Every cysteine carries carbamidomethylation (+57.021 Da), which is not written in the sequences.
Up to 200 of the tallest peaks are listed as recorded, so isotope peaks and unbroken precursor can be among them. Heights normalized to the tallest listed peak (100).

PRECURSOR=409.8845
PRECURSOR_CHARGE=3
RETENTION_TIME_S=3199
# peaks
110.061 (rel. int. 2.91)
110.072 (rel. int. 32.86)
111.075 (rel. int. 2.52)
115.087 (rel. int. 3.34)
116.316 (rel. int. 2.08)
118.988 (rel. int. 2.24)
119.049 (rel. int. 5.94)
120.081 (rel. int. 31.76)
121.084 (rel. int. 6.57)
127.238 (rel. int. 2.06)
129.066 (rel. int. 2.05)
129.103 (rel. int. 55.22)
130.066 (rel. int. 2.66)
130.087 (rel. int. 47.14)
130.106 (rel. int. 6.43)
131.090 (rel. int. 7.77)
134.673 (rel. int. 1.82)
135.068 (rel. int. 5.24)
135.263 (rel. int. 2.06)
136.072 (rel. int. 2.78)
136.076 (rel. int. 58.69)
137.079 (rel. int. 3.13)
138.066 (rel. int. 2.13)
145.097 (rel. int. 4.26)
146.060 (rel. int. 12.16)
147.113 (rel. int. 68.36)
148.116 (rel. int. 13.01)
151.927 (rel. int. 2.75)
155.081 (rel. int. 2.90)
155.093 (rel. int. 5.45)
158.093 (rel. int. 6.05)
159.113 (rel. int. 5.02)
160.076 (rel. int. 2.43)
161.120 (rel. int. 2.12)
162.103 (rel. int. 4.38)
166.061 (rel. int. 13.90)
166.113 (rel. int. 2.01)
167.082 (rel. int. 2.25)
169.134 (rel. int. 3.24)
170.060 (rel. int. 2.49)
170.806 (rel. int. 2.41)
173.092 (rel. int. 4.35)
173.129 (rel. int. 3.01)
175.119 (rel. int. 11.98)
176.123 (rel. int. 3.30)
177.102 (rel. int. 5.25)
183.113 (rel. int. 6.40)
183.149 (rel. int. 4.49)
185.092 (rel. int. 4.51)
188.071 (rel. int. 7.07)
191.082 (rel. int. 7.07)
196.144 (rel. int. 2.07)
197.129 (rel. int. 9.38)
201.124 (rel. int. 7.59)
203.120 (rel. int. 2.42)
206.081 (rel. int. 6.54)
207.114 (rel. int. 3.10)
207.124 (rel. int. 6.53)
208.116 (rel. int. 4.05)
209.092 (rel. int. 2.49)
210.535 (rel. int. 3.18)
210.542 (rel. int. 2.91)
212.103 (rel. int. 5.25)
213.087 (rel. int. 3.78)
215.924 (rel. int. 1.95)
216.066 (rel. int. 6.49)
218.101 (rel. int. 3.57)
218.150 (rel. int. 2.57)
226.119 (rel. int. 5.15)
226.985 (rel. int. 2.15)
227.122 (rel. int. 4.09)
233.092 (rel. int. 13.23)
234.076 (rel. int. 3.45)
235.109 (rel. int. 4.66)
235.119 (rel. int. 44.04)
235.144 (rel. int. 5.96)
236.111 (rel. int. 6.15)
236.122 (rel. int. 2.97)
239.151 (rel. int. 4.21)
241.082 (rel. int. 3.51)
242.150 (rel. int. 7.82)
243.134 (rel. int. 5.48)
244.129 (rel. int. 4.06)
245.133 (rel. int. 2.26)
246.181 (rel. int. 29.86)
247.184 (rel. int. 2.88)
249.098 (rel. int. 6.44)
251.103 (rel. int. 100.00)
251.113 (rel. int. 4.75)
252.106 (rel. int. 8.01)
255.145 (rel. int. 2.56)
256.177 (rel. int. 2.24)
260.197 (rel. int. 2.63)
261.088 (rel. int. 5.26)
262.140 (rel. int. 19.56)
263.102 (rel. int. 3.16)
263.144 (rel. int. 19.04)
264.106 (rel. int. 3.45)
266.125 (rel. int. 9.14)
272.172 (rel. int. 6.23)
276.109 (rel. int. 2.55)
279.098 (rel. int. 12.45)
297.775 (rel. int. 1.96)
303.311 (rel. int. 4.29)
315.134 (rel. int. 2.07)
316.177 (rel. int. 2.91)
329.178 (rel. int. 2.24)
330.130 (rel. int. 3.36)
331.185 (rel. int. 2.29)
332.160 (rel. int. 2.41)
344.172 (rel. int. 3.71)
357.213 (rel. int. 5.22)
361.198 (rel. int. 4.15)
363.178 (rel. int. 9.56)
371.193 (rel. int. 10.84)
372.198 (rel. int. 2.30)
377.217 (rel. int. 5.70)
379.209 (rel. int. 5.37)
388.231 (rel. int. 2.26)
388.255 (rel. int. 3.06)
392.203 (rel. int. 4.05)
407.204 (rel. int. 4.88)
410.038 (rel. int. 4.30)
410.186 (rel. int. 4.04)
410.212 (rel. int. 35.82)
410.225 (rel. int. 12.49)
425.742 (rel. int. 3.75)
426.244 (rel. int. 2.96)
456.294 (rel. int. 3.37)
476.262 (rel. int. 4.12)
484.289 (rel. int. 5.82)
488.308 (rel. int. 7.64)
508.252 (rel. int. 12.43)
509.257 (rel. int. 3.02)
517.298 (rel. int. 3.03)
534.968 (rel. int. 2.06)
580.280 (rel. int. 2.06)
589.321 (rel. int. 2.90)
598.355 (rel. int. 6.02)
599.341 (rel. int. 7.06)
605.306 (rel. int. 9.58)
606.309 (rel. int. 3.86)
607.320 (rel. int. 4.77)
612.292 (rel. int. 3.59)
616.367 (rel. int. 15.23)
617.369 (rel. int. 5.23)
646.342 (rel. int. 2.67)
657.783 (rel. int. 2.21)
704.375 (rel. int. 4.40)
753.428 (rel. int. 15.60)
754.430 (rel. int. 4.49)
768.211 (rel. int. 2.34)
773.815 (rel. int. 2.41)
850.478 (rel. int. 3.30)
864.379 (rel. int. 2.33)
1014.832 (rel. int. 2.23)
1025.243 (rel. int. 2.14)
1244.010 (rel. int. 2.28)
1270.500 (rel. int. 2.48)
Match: DYVPHQLEVK
Certainty: high
Close rivals: none in contention
Theoretical neutral mass: 1226.6295 Da; Precursor mass error: +1.7 ppm; Cleavages seen: 7 of 9; Neutral mass: 1226.632 Da; Order not fixed by the main ion series: D1-Y2, L7-E8
Peaks accounted for: 110.072 imm H, 111.075 imm H isotope, 129.103 y1-H2O+, 130.087 y1-NH3+, 130.106 y1-H2O+ isotope, 131.090 y1-NH3+ isotope, 136.076 imm Y, 137.079 imm Y isotope, 147.113 y1+, 148.116 y1+ isotope, 169.134 internal-VP-CO, 197.129 internal-VP, 207.124 internal-PH-CO, 235.119 internal-PH, 236.122 internal-PH isotope, 242.150 internal-QL, 243.134 internal-LE, 246.181 y2+, 247.184 y2+ isotope, 251.103 a2+, 252.106 a2+ isotope, 261.088 b2-H2O+, 266.125 internal-HQ, 279.098 b2+, 357.213 y3-H2O+, 363.178 internal-PHQ, 371.193 internal-QLE, 372.198 internal-QLE isotope, 377.217 y6++, 379.209 internal-HQL, 425.742 y7++, 426.244 y7++ isotope, 476.262 internal-PHQL, 488.308 y4+, 508.252 internal-HQLE, 509.257 internal-HQLE isotope, 598.355 y5-H2O+, 599.341 y5-NH3+, 605.306 internal-PHQLE, 606.309 internal-PHQLE isotope, 616.367 y5+, 617.369 y5+ isotope, 704.375 internal-PHQLEV, 753.428 y6+, 754.430 y6+ isotope, 850.478 y7+

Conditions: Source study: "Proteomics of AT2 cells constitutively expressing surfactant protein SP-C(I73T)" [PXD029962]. This sample is of Mus musculus origin. Sample details: strain: C57BL/6J; material: isolated lung alveolar type 2 cells; genotype: wild type (WT/CreERT). Proteins were digested with trypsin. Tandem mass spectra were obtained on Q Exactive HF by means of HCD fragmentation.